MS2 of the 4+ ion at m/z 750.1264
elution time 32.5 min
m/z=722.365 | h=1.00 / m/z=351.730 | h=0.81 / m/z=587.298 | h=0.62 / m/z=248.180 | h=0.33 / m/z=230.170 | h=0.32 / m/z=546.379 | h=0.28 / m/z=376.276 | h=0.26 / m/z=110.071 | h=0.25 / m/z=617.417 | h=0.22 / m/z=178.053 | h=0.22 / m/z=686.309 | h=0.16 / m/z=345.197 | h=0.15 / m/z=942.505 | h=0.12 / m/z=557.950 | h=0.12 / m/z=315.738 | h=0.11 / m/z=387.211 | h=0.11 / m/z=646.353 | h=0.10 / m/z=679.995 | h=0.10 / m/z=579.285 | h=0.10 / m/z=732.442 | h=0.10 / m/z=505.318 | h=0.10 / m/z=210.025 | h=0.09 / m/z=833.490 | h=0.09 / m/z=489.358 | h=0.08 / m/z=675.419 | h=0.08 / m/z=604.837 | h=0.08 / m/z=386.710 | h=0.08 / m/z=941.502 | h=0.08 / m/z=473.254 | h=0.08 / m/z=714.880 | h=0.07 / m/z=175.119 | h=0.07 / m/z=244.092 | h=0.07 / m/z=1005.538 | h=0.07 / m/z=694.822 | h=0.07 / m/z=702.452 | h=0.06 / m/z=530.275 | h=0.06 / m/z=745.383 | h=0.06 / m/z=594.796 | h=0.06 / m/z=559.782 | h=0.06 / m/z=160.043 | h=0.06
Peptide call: [+229.1629]-K[+229.1629]DQGGYTM[+15.9949]HQDQEGDTDAGLK[+229.1629], 0.99
Modified residues: a TMT 6/10/11-plex tag on the N-terminus, a TMT 6/10/11-plex tag on K1, oxidation on M8 and a TMT 6/10/11-plex tag on K21
Formula: C117[13C]12H204N31[15N]3O45S
Error: +0.4 ppm
Explained intensity: 40%
Bonds covered: 10 of 20
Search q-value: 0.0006
Protein's organism: Homo sapiens
Peak assignments: 351.73 = b2^2; 230.17 = cleaved tag; 546.38 = y3; 376.28 = y1; 110.07 = imm H; 617.42 = y4; 579.29 = b11^3; 732.44 = y5; 833.49 = y6; 489.36 = y2; 604.84 = b7^2; 244.09 = DAG internal; 1005.54 = y8; 702.45 = b2

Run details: The sample was digested using trypsin.